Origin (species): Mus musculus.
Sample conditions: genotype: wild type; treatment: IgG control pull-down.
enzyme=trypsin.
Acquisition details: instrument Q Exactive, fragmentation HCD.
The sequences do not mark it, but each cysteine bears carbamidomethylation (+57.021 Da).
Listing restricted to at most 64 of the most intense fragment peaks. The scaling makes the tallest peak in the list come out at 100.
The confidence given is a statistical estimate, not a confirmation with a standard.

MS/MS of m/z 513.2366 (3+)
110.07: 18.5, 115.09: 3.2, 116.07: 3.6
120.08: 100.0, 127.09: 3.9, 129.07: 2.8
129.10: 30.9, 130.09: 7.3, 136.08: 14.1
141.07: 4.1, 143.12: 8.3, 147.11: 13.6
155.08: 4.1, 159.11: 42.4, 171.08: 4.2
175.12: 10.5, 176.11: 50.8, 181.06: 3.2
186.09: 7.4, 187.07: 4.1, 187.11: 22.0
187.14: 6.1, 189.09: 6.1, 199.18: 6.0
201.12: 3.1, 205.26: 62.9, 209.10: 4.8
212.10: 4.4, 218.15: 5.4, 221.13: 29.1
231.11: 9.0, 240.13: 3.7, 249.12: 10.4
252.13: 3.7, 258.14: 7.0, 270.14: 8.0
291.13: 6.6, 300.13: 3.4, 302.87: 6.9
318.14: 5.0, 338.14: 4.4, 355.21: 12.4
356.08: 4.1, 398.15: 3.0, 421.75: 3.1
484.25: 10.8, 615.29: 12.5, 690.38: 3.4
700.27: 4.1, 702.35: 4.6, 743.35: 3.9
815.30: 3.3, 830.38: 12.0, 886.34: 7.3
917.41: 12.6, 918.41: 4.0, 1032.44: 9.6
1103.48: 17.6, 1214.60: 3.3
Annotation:
H immonium 110.07
F immonium 120.08
y1-H2O 129.10
y1-NH3 130.09
y1 147.11
int(SV-CO) 159.11
int(TS-H2O) 171.08
int(AD) 187.07
int(SV) 187.11
int(TS) 189.09
y2-NH3 201.12
int(HA) 209.10
y2 218.15
a2 221.13
b2-H2O 231.11
int(SVA-H2O) 240.13
b2 249.12
int(SVA) 258.14
b3-H2O 318.14
int(EHA) 338.14
y3 355.21
int(MEH) 398.15
y4 484.25
y5 615.29
y6 743.35
y7 830.38
y8 917.41
y9 1032.44
y10 1103.48
Peptide: FTSVADSSQMEHAK [99%]
PTMs: none | Chemical formula: C64H100N18O24S | Mass error: +0.1 ppm | Explained intensity: 62% | Protein match: Nebulin-related-anchoring protein (Nrap, Q80XB4) | Observed mass: 1536.688 Da